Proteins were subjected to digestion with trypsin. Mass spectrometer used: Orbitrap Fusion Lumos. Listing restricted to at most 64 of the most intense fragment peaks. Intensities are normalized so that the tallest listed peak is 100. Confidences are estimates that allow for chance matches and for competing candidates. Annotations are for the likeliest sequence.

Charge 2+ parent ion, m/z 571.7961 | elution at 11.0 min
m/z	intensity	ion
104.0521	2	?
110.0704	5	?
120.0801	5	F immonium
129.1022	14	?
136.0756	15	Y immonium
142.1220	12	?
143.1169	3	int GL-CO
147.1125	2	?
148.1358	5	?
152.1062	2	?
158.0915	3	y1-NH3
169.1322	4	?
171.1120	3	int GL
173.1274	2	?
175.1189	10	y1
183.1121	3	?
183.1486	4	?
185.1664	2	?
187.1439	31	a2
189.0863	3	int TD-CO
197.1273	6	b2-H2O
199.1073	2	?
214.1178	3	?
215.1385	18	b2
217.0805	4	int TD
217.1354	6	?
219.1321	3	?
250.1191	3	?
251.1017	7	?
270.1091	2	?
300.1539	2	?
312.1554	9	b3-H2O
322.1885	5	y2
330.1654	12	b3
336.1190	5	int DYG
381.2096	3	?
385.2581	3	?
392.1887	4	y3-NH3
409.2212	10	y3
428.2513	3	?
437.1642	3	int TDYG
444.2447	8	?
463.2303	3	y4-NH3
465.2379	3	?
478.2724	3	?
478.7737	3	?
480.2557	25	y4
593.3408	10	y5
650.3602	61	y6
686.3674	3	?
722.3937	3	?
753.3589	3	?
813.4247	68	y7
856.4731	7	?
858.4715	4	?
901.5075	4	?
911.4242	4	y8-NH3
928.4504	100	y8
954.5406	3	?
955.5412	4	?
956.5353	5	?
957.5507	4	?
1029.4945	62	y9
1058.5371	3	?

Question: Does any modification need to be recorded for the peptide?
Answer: No reportable modification.

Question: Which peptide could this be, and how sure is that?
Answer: ITDYGLASFR
Reliability: near certain, 99%